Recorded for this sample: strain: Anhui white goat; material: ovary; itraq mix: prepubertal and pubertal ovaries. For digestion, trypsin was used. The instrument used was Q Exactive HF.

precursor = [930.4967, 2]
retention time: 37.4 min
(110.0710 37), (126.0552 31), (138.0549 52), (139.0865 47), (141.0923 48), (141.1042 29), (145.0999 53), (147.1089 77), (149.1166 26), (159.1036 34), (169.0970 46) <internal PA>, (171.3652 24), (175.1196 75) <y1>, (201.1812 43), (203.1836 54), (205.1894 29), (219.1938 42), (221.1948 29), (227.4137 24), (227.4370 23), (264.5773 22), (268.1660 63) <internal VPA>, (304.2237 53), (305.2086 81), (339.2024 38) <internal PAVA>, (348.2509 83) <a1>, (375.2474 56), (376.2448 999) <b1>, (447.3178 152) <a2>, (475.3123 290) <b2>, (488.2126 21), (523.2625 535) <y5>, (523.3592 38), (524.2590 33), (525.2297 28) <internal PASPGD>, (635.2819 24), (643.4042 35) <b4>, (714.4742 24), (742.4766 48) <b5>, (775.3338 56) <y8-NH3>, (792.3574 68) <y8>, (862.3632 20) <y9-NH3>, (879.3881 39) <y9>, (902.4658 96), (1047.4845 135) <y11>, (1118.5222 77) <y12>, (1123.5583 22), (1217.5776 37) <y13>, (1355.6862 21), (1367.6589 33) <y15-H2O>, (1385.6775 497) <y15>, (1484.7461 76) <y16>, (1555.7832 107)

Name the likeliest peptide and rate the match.
[iTRAQ8plex]-AVPAVAPASPGDGGSFR
Assignment confidence: almost certain
Runners-up: nothing close

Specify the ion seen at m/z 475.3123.
The peak at m/z 475.3123 belongs to b2, i.e. the first 2 residues (AV), charge 1+.